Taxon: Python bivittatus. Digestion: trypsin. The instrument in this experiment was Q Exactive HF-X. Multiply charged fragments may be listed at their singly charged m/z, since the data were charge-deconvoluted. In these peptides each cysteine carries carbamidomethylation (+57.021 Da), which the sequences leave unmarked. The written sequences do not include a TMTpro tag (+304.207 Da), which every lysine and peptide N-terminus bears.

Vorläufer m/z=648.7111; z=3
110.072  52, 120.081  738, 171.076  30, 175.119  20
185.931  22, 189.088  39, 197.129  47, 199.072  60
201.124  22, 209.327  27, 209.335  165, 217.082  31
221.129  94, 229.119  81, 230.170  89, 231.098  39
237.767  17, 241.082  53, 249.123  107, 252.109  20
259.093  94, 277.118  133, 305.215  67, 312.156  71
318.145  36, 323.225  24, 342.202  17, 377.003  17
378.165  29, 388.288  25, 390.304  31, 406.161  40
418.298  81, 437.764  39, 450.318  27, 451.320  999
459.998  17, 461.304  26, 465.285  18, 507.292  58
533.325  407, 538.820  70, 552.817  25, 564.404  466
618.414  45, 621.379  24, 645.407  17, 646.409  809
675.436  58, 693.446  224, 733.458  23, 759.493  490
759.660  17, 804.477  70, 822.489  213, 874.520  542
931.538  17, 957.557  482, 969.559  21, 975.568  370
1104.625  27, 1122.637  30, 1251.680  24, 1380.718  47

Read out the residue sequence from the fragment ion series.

From precursor m/z 648.7111 and charge 3+, the neutral mass comes to 1943.111 Da.

Reading the y ions from the C-terminus, with water plus a proton (19.018) as the start:
y1 451.320: +432.302 = K(+304.21)
y2 564.404: +113.084 = L/I
y3 693.446: +129.042 = E
y4 822.489: +129.043 = E
y5 969.559: +147.070 = F
From the last y ion to the intact peptide (MH+): 974.56 = a stretch of undetermined residues

b-ion series, N-terminus onward, starting at 1.007 (a proton):
b1 418.298: +417.291 = L/I with the terminal +304.21
b2 533.325: +115.027 = D
b3 646.409: +113.084 = L/I
b4 759.493: +113.084 = L/I
b5 874.520: +115.027 = D
b6 975.568: +101.048 = T
b7 1122.637: +147.069 = F
b8 1251.680: +129.043 = E
b9 1380.718: +129.038 = E
MH+ less water exceeds the last b ion by 545.39, corresponding to a mass that would fit K(+304.21) + L/I

The peptide that matches is LDILDTFEEIK, with a calculated mass of 1943.111 Da. The masses do not tell L from I, so that choice is not read from the ladders.

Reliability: 99%
Annotation:
| m/z | ion |
|---|---|
| 120.081 | imm. F |
| 189.088 | DT-28 internal |
| 199.072 | DT-18 internal |
| 201.124 | DI-28 internal |
| 217.082 | DT internal |
| 221.129 | TF-28 internal |
| 229.119 | DI internal |
| 231.098 | EE-28 internal |
| 241.082 | EE-18 internal |
| 249.123 | TF internal |
| 259.093 | EE internal |
| 277.118 | FE internal |
| 305.215 | cleaved tag |
| 342.202 | DIL internal |
| 378.165 | TFE internal |
| 390.304 | a1 |
| 406.161 | FEE internal |
| 418.298 | b1 |
| 451.320 | y1 |
| 533.325 | b2 |
| 564.404 | y2 |
| 618.414 | a3 |
| 646.409 | b3 |
| 675.436 | y3-18 |
| 693.446 | y3 |
| 759.493 | b4 |
| 804.477 | y4-18 |
| 822.489 | y4 |
| 874.520 | b5 |
| 957.557 | b6-18 |
| 969.559 | y5 |
| 975.568 | b6 |
| 1104.625 | b7-18 |
| 1122.637 | b7 |
| 1251.680 | b8 |
| 1380.718 | b9 |